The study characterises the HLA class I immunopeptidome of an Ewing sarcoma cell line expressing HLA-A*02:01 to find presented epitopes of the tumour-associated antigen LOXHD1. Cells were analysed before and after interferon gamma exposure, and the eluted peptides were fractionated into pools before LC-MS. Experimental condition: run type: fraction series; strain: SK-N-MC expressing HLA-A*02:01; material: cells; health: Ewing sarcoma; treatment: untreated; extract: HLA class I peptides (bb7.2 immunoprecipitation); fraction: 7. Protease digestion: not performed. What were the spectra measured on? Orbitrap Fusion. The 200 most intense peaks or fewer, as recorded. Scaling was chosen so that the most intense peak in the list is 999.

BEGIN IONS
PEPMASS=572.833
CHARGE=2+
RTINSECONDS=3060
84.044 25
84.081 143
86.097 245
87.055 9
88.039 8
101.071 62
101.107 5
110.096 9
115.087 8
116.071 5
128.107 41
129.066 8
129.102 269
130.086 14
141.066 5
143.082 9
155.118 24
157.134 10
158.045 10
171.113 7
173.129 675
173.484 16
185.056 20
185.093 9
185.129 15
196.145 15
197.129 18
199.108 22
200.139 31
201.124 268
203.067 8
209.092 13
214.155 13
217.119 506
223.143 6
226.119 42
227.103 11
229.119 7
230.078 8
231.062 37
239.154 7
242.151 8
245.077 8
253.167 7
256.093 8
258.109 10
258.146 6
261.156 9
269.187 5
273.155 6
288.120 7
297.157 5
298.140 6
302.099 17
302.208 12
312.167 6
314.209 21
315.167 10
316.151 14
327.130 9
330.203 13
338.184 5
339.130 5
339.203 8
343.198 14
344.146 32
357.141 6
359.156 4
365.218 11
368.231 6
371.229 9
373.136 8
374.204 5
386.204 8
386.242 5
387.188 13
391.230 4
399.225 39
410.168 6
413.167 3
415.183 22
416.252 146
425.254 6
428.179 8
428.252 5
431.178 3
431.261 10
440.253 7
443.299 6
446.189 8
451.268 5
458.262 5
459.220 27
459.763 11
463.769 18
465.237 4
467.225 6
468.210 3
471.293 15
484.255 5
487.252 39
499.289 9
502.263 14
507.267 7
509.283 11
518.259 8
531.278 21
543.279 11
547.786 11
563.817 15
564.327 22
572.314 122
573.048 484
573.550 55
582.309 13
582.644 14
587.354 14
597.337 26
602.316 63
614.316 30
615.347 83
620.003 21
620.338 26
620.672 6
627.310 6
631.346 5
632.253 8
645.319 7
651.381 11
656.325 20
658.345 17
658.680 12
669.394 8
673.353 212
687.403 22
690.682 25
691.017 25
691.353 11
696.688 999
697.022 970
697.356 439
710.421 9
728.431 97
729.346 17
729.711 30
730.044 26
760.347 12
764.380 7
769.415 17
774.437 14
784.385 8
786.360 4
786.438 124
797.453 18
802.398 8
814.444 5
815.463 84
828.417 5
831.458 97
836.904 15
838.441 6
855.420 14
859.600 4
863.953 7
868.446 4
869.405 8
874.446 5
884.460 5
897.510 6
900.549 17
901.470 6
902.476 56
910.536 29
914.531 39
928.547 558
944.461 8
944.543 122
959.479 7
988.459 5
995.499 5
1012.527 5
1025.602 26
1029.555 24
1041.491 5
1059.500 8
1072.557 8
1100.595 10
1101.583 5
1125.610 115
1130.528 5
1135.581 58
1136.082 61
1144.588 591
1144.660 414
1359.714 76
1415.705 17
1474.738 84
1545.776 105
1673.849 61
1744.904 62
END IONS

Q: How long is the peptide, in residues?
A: Its length is 11 residues.

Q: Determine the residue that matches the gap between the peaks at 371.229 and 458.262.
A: Taking the difference yields 87.033, in agreement with serine (S), residue mass 87.032.

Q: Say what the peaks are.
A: y2+ +PT at 217.119, y3+ +I at 330.203, y7+ at 774.437, y8+ +G at 831.458, y9+ +I at 944.543, b2+ +SL at 201.124, b3+ +I at 314.209, b4+ +G at 371.229, b5+ +S at 458.262, b7+ +KT at 687.403, b8+ +Q at 815.463, b9+ +I at 928.547, b10+ +P at 1025.602, y2-H2O+ at 199.108, y9-H2O++ at 463.769, b5-H2O+ at 440.253, b7-H2O+ at 669.394, b8-H2O+ at 797.453, b9-H2O+ at 910.536, a2+ at 173.129, a9+ at 900.549, parent+ at 1144.660, internal IGS at 258.146, internal GSK at 273.155, internal QIP at 339.203, internal TQI at 343.198, internal GSKT at 374.204, internal IGSK at 386.242, internal KTQI at 471.293, imm(Q-NH3) at 84.044, imm(K-NH3) at 84.081, imm(L/I) at 86.097, imm(Q) at 101.071, imm(K) at 101.107

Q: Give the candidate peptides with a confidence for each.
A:
1) SLIGSKTQIPT (almost certain, 99%)

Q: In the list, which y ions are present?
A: y2, y3, y7, y8 and y9.